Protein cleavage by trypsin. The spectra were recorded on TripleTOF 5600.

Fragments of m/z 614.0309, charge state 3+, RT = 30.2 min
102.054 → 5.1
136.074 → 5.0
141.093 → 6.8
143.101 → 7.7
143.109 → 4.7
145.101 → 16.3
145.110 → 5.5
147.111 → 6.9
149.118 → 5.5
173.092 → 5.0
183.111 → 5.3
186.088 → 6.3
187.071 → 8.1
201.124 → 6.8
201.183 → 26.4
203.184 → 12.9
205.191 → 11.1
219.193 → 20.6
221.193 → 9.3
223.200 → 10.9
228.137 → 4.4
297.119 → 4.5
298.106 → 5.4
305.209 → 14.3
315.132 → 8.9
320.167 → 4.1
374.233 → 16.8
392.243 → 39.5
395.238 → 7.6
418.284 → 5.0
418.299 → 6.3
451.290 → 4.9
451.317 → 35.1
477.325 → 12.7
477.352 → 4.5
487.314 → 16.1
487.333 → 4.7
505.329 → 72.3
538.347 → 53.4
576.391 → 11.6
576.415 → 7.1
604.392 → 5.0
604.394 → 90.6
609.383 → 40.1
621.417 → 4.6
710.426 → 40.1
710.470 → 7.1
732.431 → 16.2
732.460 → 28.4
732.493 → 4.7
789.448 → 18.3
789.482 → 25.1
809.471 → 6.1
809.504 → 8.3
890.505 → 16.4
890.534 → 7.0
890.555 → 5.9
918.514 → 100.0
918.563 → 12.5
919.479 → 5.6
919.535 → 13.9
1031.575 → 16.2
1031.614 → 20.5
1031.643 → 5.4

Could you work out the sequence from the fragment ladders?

With a charge of 3+, the precursor at m/z 614.0309 amounts to 1839.071 Da as a neutral molecule.

y series, C-terminal residue first, counted from water plus a proton (19.018):
y1 451.317: +432.299 = K(+304.21)
y2 538.347: +87.030 = S
y3 609.383: +71.036 = A
y4 710.426: +101.043 = T
y5 809.504: +99.078 = V
Spacing between the final y ion and MH+: 1030.57 = an unassigned stretch

Reading the b ions from the N-terminus, with a proton (1.007) as the start:
b1 392.243: +391.236 = S with the terminal +304.21
b2 505.329: +113.086 = L/I
b3 604.394: +99.065 = V
b4 732.460: +128.066 = Q
b5 789.482: +57.022 = G
b6 918.514: +129.032 = E
b7 1031.614: +113.100 = L/I

The matched peptide reads [iTRAQ8plex]-SLVQGELVTASK[iTRAQ8plex] and has a calculated mass of 1839.093 Da. Telling L from I takes more than these masses.

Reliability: confident, 99%
Labelled peaks: 102.054 (immonium E), 173.092 (internal TA), 183.111 (internal VT-H2O), 186.088 (internal QG), 187.071 (internal GE), 201.124 (internal VT), 305.209 (intact tag), 392.243 (b1), 451.317 (y1), 477.325 (a2), 487.314 (b2-H2O), 505.329 (b2), 538.347 (y2), 604.394 (b3), 609.383 (y3), 710.426 (y4), 732.460 (b4), 789.482 (b5), 809.504 (y5), 918.514 (b6), 1031.614 (b7)